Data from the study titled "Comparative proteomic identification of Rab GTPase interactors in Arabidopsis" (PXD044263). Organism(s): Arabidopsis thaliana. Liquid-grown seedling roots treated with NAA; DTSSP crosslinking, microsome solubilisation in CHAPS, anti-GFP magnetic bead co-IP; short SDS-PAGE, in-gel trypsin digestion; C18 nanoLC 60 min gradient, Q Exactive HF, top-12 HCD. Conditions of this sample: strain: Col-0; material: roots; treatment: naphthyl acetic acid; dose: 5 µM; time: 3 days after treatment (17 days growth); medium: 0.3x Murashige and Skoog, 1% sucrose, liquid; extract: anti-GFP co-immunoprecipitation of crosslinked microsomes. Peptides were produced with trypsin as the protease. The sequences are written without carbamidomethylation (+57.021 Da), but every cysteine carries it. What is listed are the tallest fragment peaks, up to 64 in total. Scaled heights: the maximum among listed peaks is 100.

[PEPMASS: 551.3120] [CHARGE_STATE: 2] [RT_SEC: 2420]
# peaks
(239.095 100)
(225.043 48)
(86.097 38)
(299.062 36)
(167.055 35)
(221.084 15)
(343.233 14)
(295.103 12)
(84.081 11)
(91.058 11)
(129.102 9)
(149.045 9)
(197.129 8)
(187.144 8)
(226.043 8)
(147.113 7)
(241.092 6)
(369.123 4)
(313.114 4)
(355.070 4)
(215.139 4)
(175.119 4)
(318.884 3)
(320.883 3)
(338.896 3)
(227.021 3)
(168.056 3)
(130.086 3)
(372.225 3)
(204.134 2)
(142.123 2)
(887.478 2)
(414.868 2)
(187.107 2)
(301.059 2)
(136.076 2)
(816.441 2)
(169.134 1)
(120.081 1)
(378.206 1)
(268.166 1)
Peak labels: y1+ 147.113, y3+ 343.233, y8+ 816.441, y9+ 887.478, b2+ 215.139, y1-H2O+ 129.102, y1-NH3+ 130.086, b2-H2O+ 197.129, b3-H2O+ 268.166, a2+ 187.144, K-NH3 immonium 84.081, L/I immonium 86.097
Proposed sequence: ITASSDLAPVK - good
Precursor mass error: +1.5 ppm | Bonds covered: 4 of 10